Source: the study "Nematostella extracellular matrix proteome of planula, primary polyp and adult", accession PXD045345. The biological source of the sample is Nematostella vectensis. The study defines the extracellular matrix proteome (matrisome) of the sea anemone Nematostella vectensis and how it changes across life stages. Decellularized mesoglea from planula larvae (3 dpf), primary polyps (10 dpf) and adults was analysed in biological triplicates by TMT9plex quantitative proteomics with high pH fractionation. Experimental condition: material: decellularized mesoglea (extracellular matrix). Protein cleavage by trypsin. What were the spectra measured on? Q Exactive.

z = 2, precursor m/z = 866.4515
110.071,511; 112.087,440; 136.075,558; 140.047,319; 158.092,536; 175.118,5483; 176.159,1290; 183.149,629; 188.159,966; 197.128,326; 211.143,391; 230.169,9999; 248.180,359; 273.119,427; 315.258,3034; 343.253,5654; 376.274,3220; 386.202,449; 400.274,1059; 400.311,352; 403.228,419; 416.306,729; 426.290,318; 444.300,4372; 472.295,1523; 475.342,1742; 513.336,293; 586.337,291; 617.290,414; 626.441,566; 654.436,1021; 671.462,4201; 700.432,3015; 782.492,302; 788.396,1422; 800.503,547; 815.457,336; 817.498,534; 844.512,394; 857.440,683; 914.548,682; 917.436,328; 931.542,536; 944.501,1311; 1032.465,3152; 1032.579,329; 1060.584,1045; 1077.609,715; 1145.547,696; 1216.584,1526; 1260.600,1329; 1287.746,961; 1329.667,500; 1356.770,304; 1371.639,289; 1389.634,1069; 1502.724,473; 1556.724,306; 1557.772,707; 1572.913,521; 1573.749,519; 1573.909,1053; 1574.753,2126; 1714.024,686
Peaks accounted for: 175.118 y1 +R, 403.228 y3 +LD, 700.432 y6 +LAI, 815.457 y7 +D, 944.501 y8 +E, 1260.600 y12, 1389.634 y13 +E, 343.253 b1 +(+229.16)-L, 472.295 b2 +E, 586.337 b4 +GG, 788.396 b6 +SD, 917.436 b7 +E, 1032.465 b8 +D, 1145.547 b9 +L, 1216.584 b10 +A, 1329.667 b11 +I, 1557.772 b13 +LD, 158.092 y1-NH3, 273.119 y2-NH3, 386.202 y3-NH3, 1371.639 y13-H2O, 315.258 a1, 444.300 a2, 857.440 prec-H2O 2+, 112.087 imm. R-NH3, 230.169 intact tag
Call: (+229.16)-LEGGSDEDLAILDR
ID confidence: 99%
Modified residues: a TMT 6/10/11-plex tag on the N-terminus
Intensity explained: 61%
Bonds covered: 10 of 13
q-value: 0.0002
Protein's organism: Nematostella vectensis